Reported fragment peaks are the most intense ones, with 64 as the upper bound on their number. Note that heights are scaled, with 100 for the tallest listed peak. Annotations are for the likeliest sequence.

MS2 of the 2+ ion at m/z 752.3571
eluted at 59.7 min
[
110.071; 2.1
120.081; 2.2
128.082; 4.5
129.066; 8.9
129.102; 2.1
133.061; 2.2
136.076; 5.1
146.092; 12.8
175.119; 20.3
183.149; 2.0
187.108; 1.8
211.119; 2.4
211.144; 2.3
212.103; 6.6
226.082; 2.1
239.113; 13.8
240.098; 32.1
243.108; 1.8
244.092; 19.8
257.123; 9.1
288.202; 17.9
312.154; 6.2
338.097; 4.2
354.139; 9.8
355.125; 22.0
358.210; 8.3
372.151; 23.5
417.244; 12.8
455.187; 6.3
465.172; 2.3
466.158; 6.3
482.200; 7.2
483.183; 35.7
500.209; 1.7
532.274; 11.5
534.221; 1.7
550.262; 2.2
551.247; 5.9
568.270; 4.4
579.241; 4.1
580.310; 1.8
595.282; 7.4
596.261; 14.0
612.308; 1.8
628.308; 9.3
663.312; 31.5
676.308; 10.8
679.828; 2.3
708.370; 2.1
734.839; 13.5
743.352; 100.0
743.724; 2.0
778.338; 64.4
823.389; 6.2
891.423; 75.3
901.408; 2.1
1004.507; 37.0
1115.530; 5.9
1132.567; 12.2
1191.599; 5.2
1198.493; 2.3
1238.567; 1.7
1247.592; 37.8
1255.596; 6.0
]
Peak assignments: 175.119 [y1 +R]; 288.202 [y2 +I]; 417.244 [y3 +E]; 532.274 [y4 +D]; 663.312 [y5 +M]; 778.338 [y6 +D]; 891.423 [y7 +L]; 1004.507 [y8 +L]; 1132.567 [y9 +Q]; 1247.592 [y10 +D]; 257.123 [b2 +QQ]; 372.151 [b3 +D]; 500.209 [b4 +Q]; 1115.530 [y9-NH3]; 239.113 [b2-H2O]; 240.098 [b2-NH3]; 354.139 [b3-H2O]; 355.125 [b3-NH3]; 482.200 [b4-H2O]; 483.183 [b4-NH3]; 595.282 [b5-H2O]; 596.261 [b5-NH3]; 708.370 [b6-H2O]; 823.389 [b7-H2O]; 1198.493 [b10-H2O]; 743.352 [p-H2O 2+]; 244.092 [internal-QD]
Putative peptide: QQDQLLDMDEIR
Confidence: 0.95
Runners-up: none
Modified residues: none
Elemental formula: C61H102N18O24S
Calculated mass: 1502.7035 Da
Precursor mass error: -2.6 ppm
Matched intensity: 79%
Cleavages seen: 10 of 11
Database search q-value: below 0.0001
Species: Paracoccus denitrificans
Neutral mass: 1502.700 Da
Order not shown by the fragments: none

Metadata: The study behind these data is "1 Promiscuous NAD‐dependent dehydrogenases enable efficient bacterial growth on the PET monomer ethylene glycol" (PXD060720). Species: Paracoccus denitrificans SD1. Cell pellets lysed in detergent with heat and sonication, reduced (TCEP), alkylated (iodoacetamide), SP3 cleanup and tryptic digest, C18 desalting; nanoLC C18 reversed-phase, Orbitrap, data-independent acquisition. The sample: material: cells. The digestion used trypsin. Mass spectrometer Orbitrap Exploris 480, fragmentation HCD.